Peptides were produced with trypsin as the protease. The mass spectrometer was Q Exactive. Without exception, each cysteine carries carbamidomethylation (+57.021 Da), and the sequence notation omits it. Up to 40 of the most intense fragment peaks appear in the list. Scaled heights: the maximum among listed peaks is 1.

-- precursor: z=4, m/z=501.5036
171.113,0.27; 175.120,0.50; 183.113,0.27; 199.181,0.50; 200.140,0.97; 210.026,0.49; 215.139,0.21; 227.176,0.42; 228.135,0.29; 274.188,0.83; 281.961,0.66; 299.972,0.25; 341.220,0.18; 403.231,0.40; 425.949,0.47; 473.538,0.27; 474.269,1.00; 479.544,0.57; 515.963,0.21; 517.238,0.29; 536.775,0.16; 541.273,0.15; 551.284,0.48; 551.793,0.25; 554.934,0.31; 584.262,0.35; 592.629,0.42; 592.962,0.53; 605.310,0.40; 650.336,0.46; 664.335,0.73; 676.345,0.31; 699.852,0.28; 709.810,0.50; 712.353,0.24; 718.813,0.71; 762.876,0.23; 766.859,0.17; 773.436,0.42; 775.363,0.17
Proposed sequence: NLLLLPGDGIGPEAMAEVR with a calcium ion in place of two protons (+37.947 Da) (unlocalised) (high, 90%)
Neutral mass: 2001.985 Da
Fragment assignments: {"474.27": "y4", "200.14": "a2", "274.19": "y2", "718.81": "y14(2+)", "709.81": "y14-H2O(2+)", "175.12": "y1", "403.23": "y3", "605.31": "y5", "676.35": "y6", "228.14": "b2", "341.22": "b3", "775.36": "y15(2+)", "536.78": "y10(2+)"}